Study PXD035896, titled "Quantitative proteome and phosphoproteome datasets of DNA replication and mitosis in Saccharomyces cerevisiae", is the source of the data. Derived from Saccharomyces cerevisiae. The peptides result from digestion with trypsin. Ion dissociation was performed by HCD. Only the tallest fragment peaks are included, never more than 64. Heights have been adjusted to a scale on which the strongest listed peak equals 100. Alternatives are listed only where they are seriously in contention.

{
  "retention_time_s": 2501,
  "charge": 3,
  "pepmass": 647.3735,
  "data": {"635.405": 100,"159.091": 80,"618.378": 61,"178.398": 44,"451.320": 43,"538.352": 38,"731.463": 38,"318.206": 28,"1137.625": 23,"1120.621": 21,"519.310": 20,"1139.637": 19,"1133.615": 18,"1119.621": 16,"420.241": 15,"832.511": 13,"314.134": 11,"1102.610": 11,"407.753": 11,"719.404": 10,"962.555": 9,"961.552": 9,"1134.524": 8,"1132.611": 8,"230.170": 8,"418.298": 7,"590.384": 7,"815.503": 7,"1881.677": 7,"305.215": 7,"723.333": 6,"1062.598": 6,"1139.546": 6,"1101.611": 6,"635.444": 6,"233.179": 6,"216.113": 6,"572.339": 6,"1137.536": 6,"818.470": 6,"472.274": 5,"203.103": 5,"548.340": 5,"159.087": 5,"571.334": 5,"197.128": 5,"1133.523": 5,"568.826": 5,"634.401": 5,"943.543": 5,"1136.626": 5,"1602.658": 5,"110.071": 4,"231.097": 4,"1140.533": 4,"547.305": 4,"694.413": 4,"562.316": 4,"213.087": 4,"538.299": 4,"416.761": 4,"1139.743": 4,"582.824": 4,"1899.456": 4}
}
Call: [TMTpro]-DVVITETGWPSK[TMTpro] - 0.99
Chemical formula: C76[13C]14H144N16[15N]4O26; Cleavages seen: 11 of 11; From protein: Probable family 17 glucosidase SCW10 (SCW10, Q04951); Organism: Saccharomyces cerevisiae; Neutral mass: 1939.099 Da; Residues the ladder does not order: none
Fragment annotation: 451.320 is y(1), 538.352 is y(2), 635.405 is y(3), 318.206 is y(3)²⁺, 420.241 is b(1), 519.310 is b(2), 618.378 is b(3), 731.463 is b(4), 832.511 is b(5), 961.552 is b(6), 1062.598 is b(7), 1119.621 is b(8), 943.543 is b(6)-H2O, 1101.611 is b(8)-H2O, 590.384 is a(3), 203.103 is int TE-CO, 213.087 is int TE-H2O, 231.097 is int TE, 159.091 is immonium W, 305.215 is cleaved tag, 962.555 is b(6) isotope, 1120.621 is b(8) isotope